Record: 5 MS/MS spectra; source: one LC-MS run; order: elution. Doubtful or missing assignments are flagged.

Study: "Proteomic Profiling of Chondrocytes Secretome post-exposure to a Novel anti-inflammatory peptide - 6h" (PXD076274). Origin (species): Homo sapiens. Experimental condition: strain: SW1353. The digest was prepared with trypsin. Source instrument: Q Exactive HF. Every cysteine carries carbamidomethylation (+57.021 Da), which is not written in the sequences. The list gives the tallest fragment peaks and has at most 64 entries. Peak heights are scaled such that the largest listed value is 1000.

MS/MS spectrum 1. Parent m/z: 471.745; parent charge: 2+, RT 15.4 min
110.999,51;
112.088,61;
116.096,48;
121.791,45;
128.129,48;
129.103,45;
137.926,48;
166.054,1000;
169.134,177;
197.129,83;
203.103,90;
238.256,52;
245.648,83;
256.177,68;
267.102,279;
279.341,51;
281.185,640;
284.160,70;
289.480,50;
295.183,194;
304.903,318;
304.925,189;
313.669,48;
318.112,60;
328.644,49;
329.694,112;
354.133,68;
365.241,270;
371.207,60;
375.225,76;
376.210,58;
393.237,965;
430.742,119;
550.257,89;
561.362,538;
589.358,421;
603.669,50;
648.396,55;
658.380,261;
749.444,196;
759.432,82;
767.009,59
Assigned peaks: 166.054 (y_1 +M(ox)); 267.102 (y_2 +T); 354.133 (y_3 +S); 550.257 (y_5 +PV); 256.177 (b_2 +RV); 393.237 (b_3 +H); 245.648 (b_4^2+ +P); 589.358 (b_5 +V); 295.183 (b_5^2+); 203.103 (y_2-CH4SO); 375.225 (b_3-H2O); 376.210 (b_3-NH3); 658.380 (b_6-H2O); 329.694 (b_6-H2O^2+); 759.432 (b_7-H2O); 365.241 (a_3); 561.362 (a_5); 169.134 (internal PV-CO); 197.129 (internal PV); 284.160 (internal PVS); 112.088 (R-NH3 immonium)
Match: RVHPVSTM(ox)
P(correct): 0.99
Formula: C39H67N13O12S
Matched intensity: 69%
Order not shown by the fragments: R1-V2

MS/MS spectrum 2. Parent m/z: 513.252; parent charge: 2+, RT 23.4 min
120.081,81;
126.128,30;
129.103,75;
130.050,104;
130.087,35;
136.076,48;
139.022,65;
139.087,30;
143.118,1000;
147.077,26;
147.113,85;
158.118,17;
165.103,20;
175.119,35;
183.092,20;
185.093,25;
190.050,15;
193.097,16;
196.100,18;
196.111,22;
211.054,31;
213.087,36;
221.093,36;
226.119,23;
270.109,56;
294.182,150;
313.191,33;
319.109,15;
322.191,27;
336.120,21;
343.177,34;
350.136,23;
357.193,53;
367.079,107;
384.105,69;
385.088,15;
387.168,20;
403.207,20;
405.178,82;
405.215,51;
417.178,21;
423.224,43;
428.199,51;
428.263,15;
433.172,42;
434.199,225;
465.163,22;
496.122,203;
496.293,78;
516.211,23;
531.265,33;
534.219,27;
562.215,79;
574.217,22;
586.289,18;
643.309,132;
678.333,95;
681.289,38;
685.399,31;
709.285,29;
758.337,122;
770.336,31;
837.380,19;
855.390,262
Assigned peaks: no assignments
Match: unknown

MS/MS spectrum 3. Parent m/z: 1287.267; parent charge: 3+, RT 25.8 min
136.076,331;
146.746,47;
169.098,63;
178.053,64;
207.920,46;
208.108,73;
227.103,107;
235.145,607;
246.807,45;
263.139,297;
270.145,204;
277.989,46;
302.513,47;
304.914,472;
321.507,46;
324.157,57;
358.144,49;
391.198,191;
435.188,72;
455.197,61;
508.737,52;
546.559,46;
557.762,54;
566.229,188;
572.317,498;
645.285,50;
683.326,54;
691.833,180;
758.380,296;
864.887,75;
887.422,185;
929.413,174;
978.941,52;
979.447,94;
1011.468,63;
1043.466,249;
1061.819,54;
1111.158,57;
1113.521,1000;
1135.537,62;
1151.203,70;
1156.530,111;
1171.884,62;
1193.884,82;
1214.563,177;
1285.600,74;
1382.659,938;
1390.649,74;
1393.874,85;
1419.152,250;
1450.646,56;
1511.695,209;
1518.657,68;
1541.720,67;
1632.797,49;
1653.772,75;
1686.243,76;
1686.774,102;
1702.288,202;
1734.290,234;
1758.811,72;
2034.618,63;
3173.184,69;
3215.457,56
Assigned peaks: 572.317 (y_5); 758.380 (y_7 +GE); 887.422 (y_8 +E); 508.737 (y_9^2+ +E); 1113.521 (y_10 +P); 1214.563 (y_11 +T); 1285.600 (y_12 +A); 1382.659 (y_13 +P); 691.833 (y_13^2+); 1511.695 (y_14 +E); 1450.646 (y_26^2+); 1734.290 (y_31^2+); 1156.530 (y_31^3+); 263.139 (b_2 +YV); 391.198 (b_3 +Q); 683.326 (y_13-NH3^2+); 1702.288 (y_31-CH4SO^2+); 235.145 (a_2); 169.098 (internal PA); 227.103 (internal PE); 270.145 (internal PAT); 324.157 (internal PPE); 358.144 (internal PEM); 455.197 (internal PPEM); 136.076 (Y immonium)
Match: YVQPPEMIGPM(ox)RPEQFSDEVEPATPEEGEPATQR at M+2
P(correct): 0.80
Other candidates: YVQPPEM(ox)IGPMRPEQFSDEVEPATPEEGEPATQR at M+2 (0.10)
Positional isomers that this scan does not fully resolve.

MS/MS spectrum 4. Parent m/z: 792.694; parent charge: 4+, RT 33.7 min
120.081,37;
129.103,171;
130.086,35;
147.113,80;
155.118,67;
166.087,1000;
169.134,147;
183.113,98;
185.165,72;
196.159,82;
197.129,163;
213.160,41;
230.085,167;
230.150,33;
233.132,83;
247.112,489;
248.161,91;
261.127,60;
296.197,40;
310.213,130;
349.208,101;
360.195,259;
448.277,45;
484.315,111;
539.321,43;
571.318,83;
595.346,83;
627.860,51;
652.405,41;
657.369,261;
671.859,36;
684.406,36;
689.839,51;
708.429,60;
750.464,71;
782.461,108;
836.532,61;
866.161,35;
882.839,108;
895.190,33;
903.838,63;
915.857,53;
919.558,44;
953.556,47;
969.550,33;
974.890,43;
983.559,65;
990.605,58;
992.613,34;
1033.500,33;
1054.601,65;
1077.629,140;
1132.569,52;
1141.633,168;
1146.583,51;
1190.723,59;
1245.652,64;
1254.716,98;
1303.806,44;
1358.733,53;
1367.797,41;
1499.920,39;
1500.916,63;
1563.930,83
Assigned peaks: 147.113 (y_1 +K); 248.161 (y_2 +T); 349.208 (y_3 +T); 448.277 (y_4 +V); 595.346 (y_5 +F); 708.429 (y_6 +I); 836.532 (y_7 +K); 983.559 (y_8 +M(ox)); 1054.601 (y_9 +A); 1141.633 (y_10 +S); 571.318 (y_10^2+); 1254.716 (y_11 +I); 627.860 (y_11^2+); 1367.797 (y_12 +L); 684.406 (y_12^2+); 1563.930 (y_14 +PV); 782.461 (y_14^2+); 689.839 (b_12^2+); 129.103 (y_1-H2O); 130.086 (y_1-NH3); 230.150 (y_2-H2O); 919.558 (y_8-CH4SO); 990.605 (y_9-CH4SO); 1077.629 (y_10-CH4SO); 539.321 (y_10-CH4SO^2+); 1190.723 (y_11-CH4SO); 1303.806 (y_12-CH4SO); 652.405 (y_12-CH4SO^2+); 1499.920 (y_14-CH4SO); 750.464 (y_14-CH4SO^2+); 310.213 (internal LPV); 484.315 (internal KELL); 120.081 (F immonium); 1500.916 (y_14-CH4SO iso1)
Match: VMLVNSM(diox)NTVKELLPVLISAM(ox)KIFVTTK
P(correct): 0.45
Other candidates: VM(diox)LVNSMNTVKELLPVLISAM(ox)KIFVTTK (0.35)
Positional isomers that this scan does not fully resolve.

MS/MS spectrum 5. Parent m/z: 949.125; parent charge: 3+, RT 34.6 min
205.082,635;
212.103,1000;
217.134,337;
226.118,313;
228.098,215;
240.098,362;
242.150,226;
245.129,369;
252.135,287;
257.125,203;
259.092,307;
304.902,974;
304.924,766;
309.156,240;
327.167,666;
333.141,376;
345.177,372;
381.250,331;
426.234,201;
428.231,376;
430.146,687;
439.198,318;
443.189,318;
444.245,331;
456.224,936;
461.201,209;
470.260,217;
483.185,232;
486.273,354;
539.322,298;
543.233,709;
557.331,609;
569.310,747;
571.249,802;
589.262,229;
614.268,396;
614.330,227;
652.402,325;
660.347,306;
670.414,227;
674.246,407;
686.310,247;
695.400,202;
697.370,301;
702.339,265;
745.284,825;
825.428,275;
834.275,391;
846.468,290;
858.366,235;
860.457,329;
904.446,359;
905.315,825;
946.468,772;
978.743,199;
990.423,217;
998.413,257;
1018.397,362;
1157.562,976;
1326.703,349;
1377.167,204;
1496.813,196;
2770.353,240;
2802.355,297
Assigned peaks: 205.082 (y_2 +DA); 333.141 (y_3 +Q); 461.201 (y_4 +Q); 589.262 (y_5 +Q); 702.339 (y_6 +I); 946.468 (y_8 +PF); 1157.562 (y_10 +PN); 345.177 (b_4); 444.245 (b_5 +V); 557.331 (b_6 +L); 670.414 (b_7 +I); 443.189 (y_4-H2O); 571.249 (y_5-H2O); 228.098 (b_3-H2O); 327.167 (b_4-H2O); 426.234 (b_5-H2O); 539.322 (b_6-H2O); 652.402 (b_7-H2O); 309.156 (internal PNP); 456.224 (internal PNPF); 486.273 (internal VLIC); 569.310 (internal PNPFI); 614.330 (internal PFIQQ); 674.246 (internal PQDGM(ox)E); 697.370 (internal PNPFIQ)
Match: GTSVVLICPQDGM(ox)EAIPNPFIQQQDA at M+1
P(correct): 0.90
Formula: C122H194N32O42S2
Matched intensity: 42%
Organism: Homo sapiens
Order not shown by the fragments: G1-V4, C8-I16, P17-N18, P19-F20, D25-A26